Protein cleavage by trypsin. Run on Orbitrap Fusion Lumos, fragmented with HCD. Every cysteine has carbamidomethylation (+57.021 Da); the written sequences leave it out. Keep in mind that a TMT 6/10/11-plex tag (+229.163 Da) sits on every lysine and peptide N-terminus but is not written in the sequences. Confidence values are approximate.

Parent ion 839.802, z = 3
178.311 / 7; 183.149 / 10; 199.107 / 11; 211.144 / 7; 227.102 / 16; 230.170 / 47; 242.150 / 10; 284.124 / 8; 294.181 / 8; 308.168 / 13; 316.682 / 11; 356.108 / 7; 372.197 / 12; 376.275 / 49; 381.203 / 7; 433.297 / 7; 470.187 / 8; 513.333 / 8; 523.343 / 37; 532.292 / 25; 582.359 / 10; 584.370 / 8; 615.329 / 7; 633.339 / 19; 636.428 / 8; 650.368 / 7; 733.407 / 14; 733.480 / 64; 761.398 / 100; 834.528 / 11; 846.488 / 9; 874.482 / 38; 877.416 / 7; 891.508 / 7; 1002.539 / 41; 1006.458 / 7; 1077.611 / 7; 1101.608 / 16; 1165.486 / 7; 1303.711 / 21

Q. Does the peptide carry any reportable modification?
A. No, none to report.

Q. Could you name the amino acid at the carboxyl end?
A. Lysine (K)

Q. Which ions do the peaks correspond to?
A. 761.398 b5, 733.480 y4, 376.275 y1, 230.170 cleaved tag, 1002.539 b7, 874.482 b6, 523.343 y2, 532.292 b3, 1303.711 y10, 633.339 b4, 1101.608 b8, 227.102 int(PE), 733.407 a5, 834.528 y5, 199.107 int(TP), 242.150 int(QI), 183.149 int(LP-CO), 846.488 a6, 284.124 int(PEG), 636.428 y3, 470.187 int(PEGGE), 211.144 int(LP), 615.329 b4-H2O, 1077.611 y8

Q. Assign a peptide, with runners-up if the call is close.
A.
1. STNTQIQVLPEGGETPIFK (almost certain, 99%)

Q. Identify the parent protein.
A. Scinderin (Scin, Q60604), residues 323 to 341.

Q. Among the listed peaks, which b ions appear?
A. b3, b4, b5, b6, b7 and b8.

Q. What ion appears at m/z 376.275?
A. Peak m/z 376.275 -> y1: the last residue (K), charge 1+.

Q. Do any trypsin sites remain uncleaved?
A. The peptide contains none.